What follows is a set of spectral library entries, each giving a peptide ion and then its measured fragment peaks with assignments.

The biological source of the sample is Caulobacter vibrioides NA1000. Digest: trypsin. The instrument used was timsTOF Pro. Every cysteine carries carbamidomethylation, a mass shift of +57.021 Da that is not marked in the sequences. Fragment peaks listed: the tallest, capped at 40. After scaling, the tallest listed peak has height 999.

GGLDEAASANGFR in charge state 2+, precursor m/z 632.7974
272.172	50	?
316.109	73	?
343.160	180	b4
358.164	39	?
359.114	53	?
379.210	109	y3
387.150	44	internal DEAA
430.155	40	?
444.206	48	a5
454.191	97	b5-H2O
472.204	74	b5
493.253	63	y4
497.232	35	?
498.219	32	?
515.250	89	a6
525.231	73	b6-H2O
526.764	37	?
543.243	146	b6
564.288	237	y5
566.773	51	y11-H2O^2
586.279	67	?
596.273	77	b7-H2O
599.660	55	?
602.274	35	?
623.789	126	precursor-H2O^2
624.300	58	?
634.802	206	?
651.321	627	y6
683.300	73	b8-H2O
701.308	46	b8
722.357	999	y7
723.382	52	?
745.349	43	?
793.396	743	y8
922.435	361	y9
1019.464	37	y10-H2O
1037.463	263	y10
1223.527	39	?
1227.552	139	?
1264.596	437	precursor
Confidence: confident, 99%

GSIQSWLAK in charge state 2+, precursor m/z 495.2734
217.131	67	?
230.154	50	?
240.134	57	b3-H2O
258.140	141	?
275.169	48	?
331.229	72	?
332.237	90	?
336.116	75	?
366.707	52	y6^2
385.150	70	?
394.801	65	?
396.149	54	?
402.174	130	?
403.171	49	?
404.252	59	?
423.248	80	y7^2
449.694	58	?
464.693	111	?
466.189	70	?
466.206	49	?
477.263	49	?
480.218	59	?
486.778	51	?
487.204	54	?
488.310	103	?
488.325	209	?
498.235	82	?
517.312	214	y4
586.291	67	?
604.345	709	y5
686.396	154	?
699.384	59	?
714.381	502	?
732.404	999	y6
734.391	85	?
735.426	48	?
744.460	415	?
828.460	63	y7-NH3
845.488	235	y7
970.414	112	?
Confidence: confident, 99%